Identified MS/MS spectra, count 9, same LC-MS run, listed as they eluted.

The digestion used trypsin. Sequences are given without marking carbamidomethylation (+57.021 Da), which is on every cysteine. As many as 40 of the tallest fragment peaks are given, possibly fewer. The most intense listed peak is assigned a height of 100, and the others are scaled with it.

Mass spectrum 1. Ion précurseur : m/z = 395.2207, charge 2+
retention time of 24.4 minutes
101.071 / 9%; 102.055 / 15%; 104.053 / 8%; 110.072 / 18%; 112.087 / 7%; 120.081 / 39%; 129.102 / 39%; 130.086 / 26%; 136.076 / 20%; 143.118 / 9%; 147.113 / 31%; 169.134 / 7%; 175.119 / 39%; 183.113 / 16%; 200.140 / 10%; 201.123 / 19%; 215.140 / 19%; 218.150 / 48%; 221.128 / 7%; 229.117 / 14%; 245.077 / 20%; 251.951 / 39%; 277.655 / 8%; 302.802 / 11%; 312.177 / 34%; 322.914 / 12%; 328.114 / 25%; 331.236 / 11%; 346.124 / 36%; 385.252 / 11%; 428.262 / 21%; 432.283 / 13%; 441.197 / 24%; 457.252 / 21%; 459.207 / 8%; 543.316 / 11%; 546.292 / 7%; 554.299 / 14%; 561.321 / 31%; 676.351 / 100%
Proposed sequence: IDETIAK
Probability: 98%
Bond coverage: 6 of 6
Fragment annotation:
- 102.06: E immonium
- 129.10: y1-18
- 130.09: y1-17
- 147.11: y1
- 200.14: y2-18
- 201.12: a2
- 218.15: y2
- 229.12: b2
- 328.11: int(DET-18)
- 331.24: y3
- 346.12: int(DET)
- 432.28: y4
- 441.20: b4-18
- 459.21: b4
- 543.32: y5-18
- 561.32: y5
- 676.35: y6

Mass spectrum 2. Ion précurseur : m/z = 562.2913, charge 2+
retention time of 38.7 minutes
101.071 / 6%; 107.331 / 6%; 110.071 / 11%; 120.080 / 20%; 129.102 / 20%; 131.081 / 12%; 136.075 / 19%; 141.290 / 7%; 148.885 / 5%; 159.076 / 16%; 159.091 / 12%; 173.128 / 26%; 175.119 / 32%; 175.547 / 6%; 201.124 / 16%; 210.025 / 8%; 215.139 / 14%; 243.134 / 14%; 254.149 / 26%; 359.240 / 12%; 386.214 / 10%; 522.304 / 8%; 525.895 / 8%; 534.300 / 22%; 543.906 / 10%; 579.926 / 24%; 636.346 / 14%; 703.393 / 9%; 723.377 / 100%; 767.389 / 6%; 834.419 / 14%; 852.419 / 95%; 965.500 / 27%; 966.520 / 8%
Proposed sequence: ASLESNYALR
Probability: 99%
Bond coverage: 7 of 9
Fragment annotation:
- 131.08: a2
- 136.08: Y immonium
- 159.08: b2
- 173.13: int(SL-28)
- 175.12: y1
- 201.12: int(SL)
- 215.14: int(LE-28)
- 243.13: int(LE)
- 254.15: b3-18
- 359.24: y3
- 522.30: y4
- 636.35: y5
- 723.38: y6
- 852.42: y7
- 965.50: y8

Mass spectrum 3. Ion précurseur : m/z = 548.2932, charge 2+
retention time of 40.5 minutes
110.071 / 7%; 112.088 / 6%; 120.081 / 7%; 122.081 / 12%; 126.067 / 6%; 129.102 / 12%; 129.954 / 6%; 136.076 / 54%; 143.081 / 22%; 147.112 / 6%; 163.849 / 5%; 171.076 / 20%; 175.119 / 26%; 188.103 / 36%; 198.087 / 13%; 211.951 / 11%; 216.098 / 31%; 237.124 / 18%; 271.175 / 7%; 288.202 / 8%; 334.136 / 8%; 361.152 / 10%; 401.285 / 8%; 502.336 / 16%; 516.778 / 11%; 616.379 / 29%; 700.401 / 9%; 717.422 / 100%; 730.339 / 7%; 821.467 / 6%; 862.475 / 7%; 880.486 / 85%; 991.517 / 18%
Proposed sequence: NTYTNTLLR
Probability: 99%
Bond coverage: 7 of 8
Fragment annotation:
- 112.09: R-17 immonium
- 136.08: Y immonium
- 175.12: y1
- 188.10: a2
- 198.09: b2-18
- 216.10: b2
- 271.18: y2-17
- 288.20: y2
- 361.15: b3-18
- 401.29: y3
- 502.34: y4
- 616.38: y5
- 700.40: y6-17
- 717.42: y6
- 862.48: y7-18
- 880.49: y7

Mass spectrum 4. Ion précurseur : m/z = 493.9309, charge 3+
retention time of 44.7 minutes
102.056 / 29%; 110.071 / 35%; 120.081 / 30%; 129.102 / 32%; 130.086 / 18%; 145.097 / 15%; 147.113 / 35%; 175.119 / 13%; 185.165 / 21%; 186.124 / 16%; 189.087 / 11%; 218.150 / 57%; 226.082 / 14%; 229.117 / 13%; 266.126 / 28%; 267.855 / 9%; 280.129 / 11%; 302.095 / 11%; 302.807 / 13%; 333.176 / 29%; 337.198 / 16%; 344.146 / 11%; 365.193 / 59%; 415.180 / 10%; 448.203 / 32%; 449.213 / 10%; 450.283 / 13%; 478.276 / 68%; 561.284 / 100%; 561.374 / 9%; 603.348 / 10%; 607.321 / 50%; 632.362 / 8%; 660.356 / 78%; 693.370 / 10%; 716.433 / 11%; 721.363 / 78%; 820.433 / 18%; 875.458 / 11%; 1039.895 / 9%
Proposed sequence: HGAVLENVVIDDAK
Probability: 99%
Bond coverage: 11 of 13
Fragment annotation:
- 102.06: E immonium
- 110.07: H immonium
- 129.10: y1-18
- 130.09: y1-17
- 147.11: y1
- 218.15: y2
- 229.12: int(ID)
- 266.13: b3
- 333.18: y3
- 337.20: a4
- 344.15: int(IDD)
- 365.19: b4
- 415.18: int(IDDA)
- 448.20: y4
- 450.28: a5
- 478.28: b5
- 561.28: y5
- 607.32: b6
- 660.36: y6
- 693.37: a7
- 721.36: b7
- 820.43: b8

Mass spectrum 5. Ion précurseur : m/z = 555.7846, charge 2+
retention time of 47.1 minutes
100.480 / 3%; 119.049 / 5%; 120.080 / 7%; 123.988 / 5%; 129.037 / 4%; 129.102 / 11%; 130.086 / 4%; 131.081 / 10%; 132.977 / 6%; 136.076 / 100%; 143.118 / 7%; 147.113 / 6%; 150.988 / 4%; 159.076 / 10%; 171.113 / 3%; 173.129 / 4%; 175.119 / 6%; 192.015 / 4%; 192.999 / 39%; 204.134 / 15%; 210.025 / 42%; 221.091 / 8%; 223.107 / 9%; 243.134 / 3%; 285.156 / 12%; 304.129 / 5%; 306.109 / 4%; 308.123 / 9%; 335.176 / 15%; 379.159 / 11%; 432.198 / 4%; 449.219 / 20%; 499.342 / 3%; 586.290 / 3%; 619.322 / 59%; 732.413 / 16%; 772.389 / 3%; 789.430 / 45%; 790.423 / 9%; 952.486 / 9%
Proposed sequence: ASYGIGLNMGK
Probability: 99%
Bond coverage: 8 of 10
Fragment annotation:
- 129.10: y1-18
- 130.09: y1-17
- 131.08: a2
- 136.08: Y immonium
- 143.12: int(GI-28)
- 147.11: y1
- 159.08: b2
- 171.11: int(GI)
- 204.13: y2
- 221.09: int(YG)
- 285.16: int(GLN)
- 304.13: b3-18
- 308.12: int(SYG)
- 335.18: y3
- 379.16: b4
- 432.20: y4-17
- 449.22: y4
- 619.32: y6
- 732.41: y7
- 789.43: y8
- 952.49: y9

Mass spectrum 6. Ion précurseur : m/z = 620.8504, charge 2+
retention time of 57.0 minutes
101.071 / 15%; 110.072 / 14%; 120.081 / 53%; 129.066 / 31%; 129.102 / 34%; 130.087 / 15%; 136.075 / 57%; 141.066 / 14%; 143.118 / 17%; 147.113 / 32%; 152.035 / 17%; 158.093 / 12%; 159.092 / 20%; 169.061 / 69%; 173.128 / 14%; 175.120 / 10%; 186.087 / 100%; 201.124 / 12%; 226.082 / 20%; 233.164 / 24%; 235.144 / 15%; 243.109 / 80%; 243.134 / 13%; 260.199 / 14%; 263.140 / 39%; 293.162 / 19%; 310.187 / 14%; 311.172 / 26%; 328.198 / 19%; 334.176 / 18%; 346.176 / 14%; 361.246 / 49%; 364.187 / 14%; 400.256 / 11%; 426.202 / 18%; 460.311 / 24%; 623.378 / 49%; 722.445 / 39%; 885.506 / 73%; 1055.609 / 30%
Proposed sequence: GQGIYVYVTLK
Probability: 99%
Bond coverage: 9 of 10
Fragment annotation:
- 101.07: Q immonium
- 129.10: y1-18
- 130.09: y1-17
- 136.08: Y immonium
- 147.11: y1
- 158.09: a2
- 169.06: b2-17
- 173.13: int(VT-28)
- 186.09: b2
- 201.12: int(VT)
- 226.08: b3-17
- 235.14: int(YV-28)
- 243.11: b3
- 260.20: y2
- 263.14: int(YV)
- 334.18: int(GIY)
- 346.18: int(YVT-18)
- 361.25: y3
- 364.19: int(YVT)
- 426.20: int(YVY)
- 460.31: y4
- 623.38: y5
- 722.45: y6
- 885.51: y7
- 1055.61: y9

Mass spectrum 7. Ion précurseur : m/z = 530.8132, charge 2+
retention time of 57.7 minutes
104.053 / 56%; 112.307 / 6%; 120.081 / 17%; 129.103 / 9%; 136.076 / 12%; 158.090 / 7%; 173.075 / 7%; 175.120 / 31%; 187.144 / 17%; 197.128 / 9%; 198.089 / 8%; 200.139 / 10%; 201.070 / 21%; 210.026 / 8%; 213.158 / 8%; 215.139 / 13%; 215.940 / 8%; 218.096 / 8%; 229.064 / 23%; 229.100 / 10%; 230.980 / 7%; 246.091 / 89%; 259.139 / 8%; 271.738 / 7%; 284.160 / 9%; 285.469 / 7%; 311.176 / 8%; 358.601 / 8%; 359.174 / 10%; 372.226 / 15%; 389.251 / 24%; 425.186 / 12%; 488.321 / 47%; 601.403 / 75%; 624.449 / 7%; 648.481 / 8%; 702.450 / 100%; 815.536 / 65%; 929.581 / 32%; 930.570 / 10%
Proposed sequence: MNLTLVITR
Probability: 99%
Bond coverage: 7 of 8
Fragment annotation:
- 104.05: M immonium
- 158.09: y1-17
- 175.12: y1
- 187.14: int(LT-28)
- 197.13: int(LT-18)
- 213.16: int(LV)
- 215.14: int(LT)
- 218.10: a2
- 229.06: b2-17
- 246.09: b2
- 259.14: y2-17
- 359.17: b3
- 372.23: y3-17
- 389.25: y3
- 488.32: y4
- 601.40: y5
- 702.45: y6
- 815.54: y7
- 929.58: y8

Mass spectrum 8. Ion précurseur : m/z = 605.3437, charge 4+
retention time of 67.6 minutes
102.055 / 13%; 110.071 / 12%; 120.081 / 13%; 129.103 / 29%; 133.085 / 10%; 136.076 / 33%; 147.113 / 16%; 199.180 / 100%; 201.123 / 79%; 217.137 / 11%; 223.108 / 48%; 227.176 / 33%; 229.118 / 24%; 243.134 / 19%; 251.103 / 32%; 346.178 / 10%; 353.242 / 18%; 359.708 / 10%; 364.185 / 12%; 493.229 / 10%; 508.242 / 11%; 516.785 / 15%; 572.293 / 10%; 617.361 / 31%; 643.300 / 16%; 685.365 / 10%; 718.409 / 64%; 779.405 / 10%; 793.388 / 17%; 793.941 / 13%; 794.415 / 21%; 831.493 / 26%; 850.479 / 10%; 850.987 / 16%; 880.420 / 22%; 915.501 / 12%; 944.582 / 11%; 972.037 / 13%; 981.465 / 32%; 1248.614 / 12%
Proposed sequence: ILSYLEIAKGEGAELLTGGKVEK
Probability: 90%
Bond coverage: 8 of 22
Fragment annotation:
- 102.06: E immonium
- 129.10: y1-18
- 136.08: Y immonium
- 147.11: y1
- 199.18: a2
- 201.12: int(LS)
- 223.11: int(SY-28)
- 227.18: b2
- 229.12: int(VE)
- 243.13: int(LE)
- 251.10: int(SY)
- 346.18: int(LSY-18)
- 359.71: y7^2+
- 364.19: int(LSY)
- 493.23: int(SYLE)
- 617.36: y6
- 685.37: y14-18^2+
- 718.41: y7
- 793.94: y16^2+
- 831.49: y8
- 850.48: y17^2+
- 850.99: y17^2+ 13C
- 944.58: y9

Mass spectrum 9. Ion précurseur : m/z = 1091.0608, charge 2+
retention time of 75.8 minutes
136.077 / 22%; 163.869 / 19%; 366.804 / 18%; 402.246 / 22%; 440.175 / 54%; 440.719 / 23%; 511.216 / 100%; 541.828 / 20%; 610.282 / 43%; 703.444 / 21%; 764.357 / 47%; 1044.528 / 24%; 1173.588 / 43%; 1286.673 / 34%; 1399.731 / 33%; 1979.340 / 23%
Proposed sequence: [-17.0265]-QVNDAVTALIEADSGLAQQVR
Probability: 90%
Bond coverage: 8 of 20
Fragment annotation:
- 402.25: y3
- 440.18: b4
- 511.22: b5
- 610.28: b6
- 764.36: b8-18
- 1044.53: y10
- 1173.59: y11
- 1286.67: y12
- 1399.73: y13